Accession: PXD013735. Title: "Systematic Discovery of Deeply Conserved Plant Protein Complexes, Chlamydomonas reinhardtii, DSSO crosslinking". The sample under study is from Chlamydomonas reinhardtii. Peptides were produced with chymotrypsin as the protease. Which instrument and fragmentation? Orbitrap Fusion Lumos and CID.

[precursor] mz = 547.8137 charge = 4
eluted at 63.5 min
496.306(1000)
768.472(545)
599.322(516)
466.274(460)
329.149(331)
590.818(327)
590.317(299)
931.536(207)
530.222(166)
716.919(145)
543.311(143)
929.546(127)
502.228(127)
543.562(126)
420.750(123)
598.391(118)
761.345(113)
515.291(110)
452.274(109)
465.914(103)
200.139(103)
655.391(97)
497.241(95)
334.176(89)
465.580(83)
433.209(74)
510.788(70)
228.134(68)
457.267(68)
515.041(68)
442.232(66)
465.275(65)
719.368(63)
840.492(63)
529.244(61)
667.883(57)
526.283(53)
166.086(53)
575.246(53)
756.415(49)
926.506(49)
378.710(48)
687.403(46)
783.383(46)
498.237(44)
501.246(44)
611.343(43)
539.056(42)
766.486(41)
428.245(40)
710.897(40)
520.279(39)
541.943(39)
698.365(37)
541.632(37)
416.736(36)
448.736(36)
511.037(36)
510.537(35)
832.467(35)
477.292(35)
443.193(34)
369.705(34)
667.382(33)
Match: YRVHTVVINDPGRLISVHL, probability 0.60 or something else, probability 0.40
Precursor neutral mass: 2187.226 Da
Annotation: [(228.134, "y4^2"), (369.705, "b6-18^2"), (378.710, "b6^2"), (428.245, "b7^2"), (442.232, "int(VIND)"), (496.306, "y9^2"), (543.311, "p-18^4"), (543.562, "p-17^4"), (590.317, "b10-18^2"), (590.818, "b10-18^2 isotope"), (599.322, "b10^2"), (667.382, "y12^2"), (716.919, "y13^2"), (756.415, "b6")]